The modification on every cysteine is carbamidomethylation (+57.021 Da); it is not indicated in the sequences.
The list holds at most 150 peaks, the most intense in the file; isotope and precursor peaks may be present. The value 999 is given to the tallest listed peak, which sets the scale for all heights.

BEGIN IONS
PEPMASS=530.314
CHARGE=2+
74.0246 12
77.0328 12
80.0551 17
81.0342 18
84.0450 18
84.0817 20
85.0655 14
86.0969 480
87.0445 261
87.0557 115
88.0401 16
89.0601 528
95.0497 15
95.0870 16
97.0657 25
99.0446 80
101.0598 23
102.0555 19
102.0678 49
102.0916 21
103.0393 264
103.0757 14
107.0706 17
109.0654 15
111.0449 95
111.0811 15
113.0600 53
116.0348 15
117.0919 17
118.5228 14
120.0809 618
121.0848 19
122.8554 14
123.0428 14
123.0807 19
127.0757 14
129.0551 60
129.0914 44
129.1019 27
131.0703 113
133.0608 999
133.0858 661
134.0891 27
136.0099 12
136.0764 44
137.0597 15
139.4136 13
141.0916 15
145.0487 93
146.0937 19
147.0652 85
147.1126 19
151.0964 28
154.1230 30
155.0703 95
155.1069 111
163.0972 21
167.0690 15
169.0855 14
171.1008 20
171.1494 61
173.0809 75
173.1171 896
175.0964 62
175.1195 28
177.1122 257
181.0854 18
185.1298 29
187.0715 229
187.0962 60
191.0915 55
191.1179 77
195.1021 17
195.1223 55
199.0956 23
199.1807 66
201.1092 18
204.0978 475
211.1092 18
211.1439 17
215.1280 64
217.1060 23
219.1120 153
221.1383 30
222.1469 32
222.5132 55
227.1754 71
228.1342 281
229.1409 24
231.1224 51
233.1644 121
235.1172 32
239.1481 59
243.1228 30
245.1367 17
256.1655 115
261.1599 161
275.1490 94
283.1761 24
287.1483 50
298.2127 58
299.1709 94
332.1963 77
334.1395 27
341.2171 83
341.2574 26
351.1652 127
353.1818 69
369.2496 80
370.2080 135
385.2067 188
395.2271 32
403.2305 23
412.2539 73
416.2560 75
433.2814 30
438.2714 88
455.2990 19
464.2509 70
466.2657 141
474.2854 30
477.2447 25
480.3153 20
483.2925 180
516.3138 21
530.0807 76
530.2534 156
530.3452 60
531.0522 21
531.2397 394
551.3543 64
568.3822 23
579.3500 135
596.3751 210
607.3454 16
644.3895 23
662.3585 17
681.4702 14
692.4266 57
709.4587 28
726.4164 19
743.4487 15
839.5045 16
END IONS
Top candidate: LNLAALIFAN [0.99]
Chemical formula: C50H82N12O13 | Calculated monoisotopic mass: 1058.6124 Da | Bonds covered: 8 of 9 | Peptide ends: one end was not made by the enzyme | Residues whose order the peaks leave open: L1-N2
Annotation:
y(1) +N 133.0608
y(2) +A 204.0978
y(3) +F 351.1652
y(4) +I 464.2509
b(2) +LN 228.1342
b(3) +L 341.2171
b(4) +A 412.2539
b(5) +A 483.2925
b(6) +L 596.3751
b(7) +I 709.4587
y(1)-NH3 116.0348
y(2)-NH3 187.0715
y(3)-NH3 334.1395
b(2)-NH3 211.1092
b(4)-NH3 395.2271
b(5)-NH3 466.2657
b(6)-NH3 579.3500
b(7)-NH3 692.4266
b(8)-NH3 839.5045
a(5) 455.2990
a(6) 568.3822
internal LAA 256.1655
internal ALI 298.2127
internal NLA 299.1709
internal IFA 332.1963
internal LAAL 369.2496
internal NLAA 370.2080
Imm-L/I 86.0969
Imm-N 87.0557
Imm-F 120.0809
Imm-F 13C 121.0848

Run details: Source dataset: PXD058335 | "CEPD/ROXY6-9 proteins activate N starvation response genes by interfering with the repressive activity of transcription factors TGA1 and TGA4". The origin of the sample is Arabidopsis thaliana. Conditions of this sample: strain: Col-0; material: root; treatment: biotin 150 µM, 1 h; extract: streptavidin pull-down of biotinylated proteins. Digest: trypsin. The experiment used Q Exactive HF as its mass spectrometer. Where isotope peaks gave a fragment's charge, it was converted to its singly charged m/z.